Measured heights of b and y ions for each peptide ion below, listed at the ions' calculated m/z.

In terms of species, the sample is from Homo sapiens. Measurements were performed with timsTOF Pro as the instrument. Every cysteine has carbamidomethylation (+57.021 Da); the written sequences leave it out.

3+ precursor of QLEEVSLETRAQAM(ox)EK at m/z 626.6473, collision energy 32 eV
[1079.515,19] "y9"
[950.472,28] "y8"
[928.462,53] "b8"
[799.420,41] "b7"
[686.336,100] "b6"
[640.319,19] "y11(2+)"
[622.286,66] "y5"

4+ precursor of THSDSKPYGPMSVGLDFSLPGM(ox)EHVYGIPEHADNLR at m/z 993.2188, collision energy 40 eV
[1383.702,49] "y12"
[1292.118,49] "y23(2+)"
[1288.563,66] "b12"
[1207.066,84] "y21(2+)"
[1121.570,45] "y10"
[1032.502,67] "y18(2+)"
[975.960,67] "y17(2+)"
[953.936,100] "b18(2+)"
[951.464,33] "y8"
[916.416,43] "b8"
[854.411,72] "y7"
[836.885,85] "b16(2+)"
[825.405,53] "y14(2+)"
[722.830,87] "b14(2+)"
[694.319,83] "b13(2+)"
[535.749,62] "b10(2+)"
[402.246,75] "y3"
[326.146,38] "b3"

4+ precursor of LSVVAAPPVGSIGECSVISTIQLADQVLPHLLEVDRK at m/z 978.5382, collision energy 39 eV
[1317.718,100] "y23(2+)"
[978.562,24] "b11"
[937.528,73] "y16(2+)"
[541.334,50] "b6"
[300.192,70] "b3"